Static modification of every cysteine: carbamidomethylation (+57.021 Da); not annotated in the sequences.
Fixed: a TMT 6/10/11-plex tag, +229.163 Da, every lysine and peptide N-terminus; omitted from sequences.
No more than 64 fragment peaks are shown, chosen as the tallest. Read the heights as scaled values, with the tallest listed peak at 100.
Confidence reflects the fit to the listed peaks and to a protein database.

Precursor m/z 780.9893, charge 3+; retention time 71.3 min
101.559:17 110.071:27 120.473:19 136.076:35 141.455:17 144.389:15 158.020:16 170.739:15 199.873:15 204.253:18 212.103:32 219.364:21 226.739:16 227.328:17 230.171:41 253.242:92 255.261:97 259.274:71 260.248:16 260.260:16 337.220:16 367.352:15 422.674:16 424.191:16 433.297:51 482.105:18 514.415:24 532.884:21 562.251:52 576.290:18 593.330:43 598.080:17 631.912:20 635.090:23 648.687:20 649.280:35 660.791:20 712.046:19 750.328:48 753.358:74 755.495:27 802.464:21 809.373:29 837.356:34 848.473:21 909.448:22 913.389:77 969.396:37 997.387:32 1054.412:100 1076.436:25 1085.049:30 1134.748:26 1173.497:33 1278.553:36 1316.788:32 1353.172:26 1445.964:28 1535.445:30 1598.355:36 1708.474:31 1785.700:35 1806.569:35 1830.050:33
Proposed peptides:
1) GCDSTSCGPNYCCCGK (prob. 99%)
Mods: only the fixed ones; Chemical formula: C85[13C]8H147N25[15N]2O33S5; Theoretical neutral mass: 2339.9467 Da; Mass error: -0.3 ppm; Cleavages seen: 10 of 15; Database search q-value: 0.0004; Protein match: Uncharacterized protein (MGAL_10B000413, A0A8B6DWJ0); Position in protein: 86-101; Protein's organism: Mytilus galloprovincialis; Observed mass: 2339.946 Da
Peak identities:
136.08: immonium Y
230.17: whole tag
433.30: y2
562.25: b3
593.33: y3
649.28: b4
750.33: b5
753.36: y4
837.36: b6
913.39: y5
969.40: a7
997.39: b7
1054.41: b8

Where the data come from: Origin (species): Mytilus galloprovincialis. Sample details: run type: fraction series; material: gills; mixed conditions: control, solvent control (acetone) and TDCPP 10 µg/L at 7 and 28 days; extract: high pH reversed-phase peptide fraction; fraction: fraction 3. Proteolytic enzyme: trypsin. Run on LTQ Orbitrap Elite.